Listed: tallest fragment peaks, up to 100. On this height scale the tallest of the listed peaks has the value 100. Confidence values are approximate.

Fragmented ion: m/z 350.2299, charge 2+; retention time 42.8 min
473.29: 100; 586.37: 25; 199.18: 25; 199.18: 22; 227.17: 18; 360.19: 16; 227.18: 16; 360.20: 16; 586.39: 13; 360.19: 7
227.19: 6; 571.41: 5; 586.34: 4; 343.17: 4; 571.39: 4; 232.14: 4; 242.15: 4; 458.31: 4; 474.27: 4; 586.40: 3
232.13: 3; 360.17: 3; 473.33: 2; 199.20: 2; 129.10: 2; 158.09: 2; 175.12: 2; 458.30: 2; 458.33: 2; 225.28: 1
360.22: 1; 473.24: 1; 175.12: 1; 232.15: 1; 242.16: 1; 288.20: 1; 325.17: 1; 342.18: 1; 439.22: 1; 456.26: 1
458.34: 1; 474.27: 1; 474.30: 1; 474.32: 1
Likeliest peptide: ILLAGGR
Probability correct: 30%
Alternative assignments: LLLAGGR - 30%; LILAGGR - 30%
Leucine and isoleucine cannot be told apart here.
Observed mass: 698.445 Da
Assignments (top candidate): y1 (175.12) | y2 (232.14) | y4 (360.20) | y5 (473.29) | y6 (586.37) | b2 (227.17) | y4-NH3 (343.17) | y5-NH3 (456.26) | a2 (199.18) | LL internal (227.18)

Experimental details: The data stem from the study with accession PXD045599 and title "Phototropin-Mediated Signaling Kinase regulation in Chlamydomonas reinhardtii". Sample: Chlamydomonas reinhardtii. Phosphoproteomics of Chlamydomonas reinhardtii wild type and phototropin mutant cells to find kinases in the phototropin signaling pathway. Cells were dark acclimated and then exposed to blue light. Proteins were proteolysed with trypsin. Instrument: TripleTOF 5600.